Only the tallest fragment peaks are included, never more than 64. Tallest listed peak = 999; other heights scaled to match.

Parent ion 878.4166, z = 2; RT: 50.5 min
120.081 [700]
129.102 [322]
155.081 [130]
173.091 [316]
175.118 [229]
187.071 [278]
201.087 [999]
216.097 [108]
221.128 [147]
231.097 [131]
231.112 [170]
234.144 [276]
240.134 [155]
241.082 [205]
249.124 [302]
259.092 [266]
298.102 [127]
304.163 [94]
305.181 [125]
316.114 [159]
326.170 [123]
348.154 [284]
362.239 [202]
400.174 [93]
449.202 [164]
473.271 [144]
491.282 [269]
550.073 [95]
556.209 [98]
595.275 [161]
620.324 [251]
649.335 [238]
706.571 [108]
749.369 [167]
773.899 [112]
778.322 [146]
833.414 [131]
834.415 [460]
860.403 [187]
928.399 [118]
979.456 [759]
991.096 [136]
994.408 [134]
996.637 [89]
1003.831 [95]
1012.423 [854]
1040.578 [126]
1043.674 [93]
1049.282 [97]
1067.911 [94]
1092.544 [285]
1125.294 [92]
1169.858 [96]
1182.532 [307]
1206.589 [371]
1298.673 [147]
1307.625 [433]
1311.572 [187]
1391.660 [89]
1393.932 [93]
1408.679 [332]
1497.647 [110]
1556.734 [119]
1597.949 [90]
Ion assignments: 234.144 [y2] | 362.239 [y3] | 491.282 [y4] | 620.324 [y5] | 749.369 [y6] | 979.456 [y8] | 1092.544 [y9] | 1206.589 [y10] | 1307.625 [y11] | 1408.679 [y12] | 201.087 [b2] | 348.154 [b3] | 449.202 [b4] | 129.102 [y1-H2O] | 473.271 [y4-H2O] | 1391.660 [y12-NH3] | 173.091 [a2] | 216.097 [internal TN] | 221.128 [internal FT-CO] | 231.097 [internal TE] | 231.112 [internal FT-H2O] | 241.082 [internal EE-H2O] | 249.124 [internal FT] | 259.092 [internal EE] | 120.081 [imm(F)]
Proposed peptide: AEFTTNLTEEEEKSK
Conf.: very high, 99%
PTMs: none
Theoretical neutral mass: 1754.8210 Da
Precursor error: -1.4 ppm
Bond coverage: 11 of 14
Source protein: Myosin-9 (MYH9, P35579)
Protein positions: 1002-1016
Species: Homo sapiens
Order not shown by the fragments: A1-E2, T8-E9, S14-K15

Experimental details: Biological source: Homo sapiens. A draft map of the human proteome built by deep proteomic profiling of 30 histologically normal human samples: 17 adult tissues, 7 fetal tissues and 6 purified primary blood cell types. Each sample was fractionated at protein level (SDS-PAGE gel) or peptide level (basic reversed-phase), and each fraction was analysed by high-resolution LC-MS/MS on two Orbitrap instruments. Conditions of this sample: clinical group: histologically normal; time: adult; material: natural killer cells; extract: SDS-PAGE gel protein fractionation; method: gel fractionation, LTQ Orbitrap Elite; fraction: 06. Fragmentation | HCD.